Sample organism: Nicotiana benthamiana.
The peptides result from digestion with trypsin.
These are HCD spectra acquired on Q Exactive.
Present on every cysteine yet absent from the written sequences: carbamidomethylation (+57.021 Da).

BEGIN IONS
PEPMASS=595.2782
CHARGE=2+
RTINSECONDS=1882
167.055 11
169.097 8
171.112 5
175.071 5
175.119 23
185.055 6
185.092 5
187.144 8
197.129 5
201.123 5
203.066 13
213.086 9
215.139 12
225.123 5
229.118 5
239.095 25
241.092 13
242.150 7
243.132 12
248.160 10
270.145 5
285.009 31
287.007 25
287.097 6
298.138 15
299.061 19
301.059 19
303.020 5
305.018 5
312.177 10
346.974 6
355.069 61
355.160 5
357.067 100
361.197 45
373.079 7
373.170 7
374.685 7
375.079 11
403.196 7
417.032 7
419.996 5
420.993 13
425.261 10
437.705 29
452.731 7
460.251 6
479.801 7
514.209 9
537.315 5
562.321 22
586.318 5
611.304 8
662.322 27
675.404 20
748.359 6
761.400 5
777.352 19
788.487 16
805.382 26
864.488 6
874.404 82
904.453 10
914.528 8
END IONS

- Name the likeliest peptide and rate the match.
  DSLPDSVDWR
Estimated confidence: high, 99%

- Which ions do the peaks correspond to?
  {"175.071": "a2", "175.119": "y1", "185.055": "b2-H2O", "203.066": "b2", "298.138": "b3-H2O", "361.197": "y2", "437.705": "y7^2", "514.209": "PDSVD internal", "662.322": "y5", "777.352": "y6", "874.404": "y7"}